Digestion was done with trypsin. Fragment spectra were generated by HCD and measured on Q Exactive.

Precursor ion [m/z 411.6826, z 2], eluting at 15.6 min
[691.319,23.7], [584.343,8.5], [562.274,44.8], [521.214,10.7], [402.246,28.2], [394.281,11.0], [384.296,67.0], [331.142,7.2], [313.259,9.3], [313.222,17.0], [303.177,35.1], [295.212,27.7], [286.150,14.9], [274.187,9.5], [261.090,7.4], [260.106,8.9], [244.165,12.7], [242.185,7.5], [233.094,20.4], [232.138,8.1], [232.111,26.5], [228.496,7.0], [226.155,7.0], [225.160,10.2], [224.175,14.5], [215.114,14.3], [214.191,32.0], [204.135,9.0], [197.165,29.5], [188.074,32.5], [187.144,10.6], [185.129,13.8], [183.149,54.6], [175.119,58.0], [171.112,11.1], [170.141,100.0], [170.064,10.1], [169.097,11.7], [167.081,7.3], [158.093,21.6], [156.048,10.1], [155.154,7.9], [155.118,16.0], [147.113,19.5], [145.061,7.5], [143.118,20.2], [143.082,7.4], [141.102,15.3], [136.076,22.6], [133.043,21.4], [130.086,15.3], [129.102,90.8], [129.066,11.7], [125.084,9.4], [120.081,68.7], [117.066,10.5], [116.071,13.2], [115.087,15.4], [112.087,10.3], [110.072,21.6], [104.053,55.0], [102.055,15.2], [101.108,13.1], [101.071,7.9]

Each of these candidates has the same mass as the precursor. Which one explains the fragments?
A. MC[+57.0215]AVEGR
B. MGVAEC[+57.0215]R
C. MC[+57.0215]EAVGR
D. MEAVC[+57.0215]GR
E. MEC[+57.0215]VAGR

E fits best. Count the b and y ions that match: 3 for A, 2 for B, 4 for C, 5 for D and 7 for E.

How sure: secure, 99%
Peaks accounted for:
Imm-E 102.055
Imm-M 104.053
Imm-R-NH3 112.087
Imm-C(cam) 133.043
y1-NH3 158.093
y1 175.119
y2-NH3 215.114
y2 232.138
a2 233.094
b2 261.090
y3-NH3 286.150
y3 303.177
int(C[+57.0215]VA) 331.142
y4 402.246
y5 562.274
y6 691.319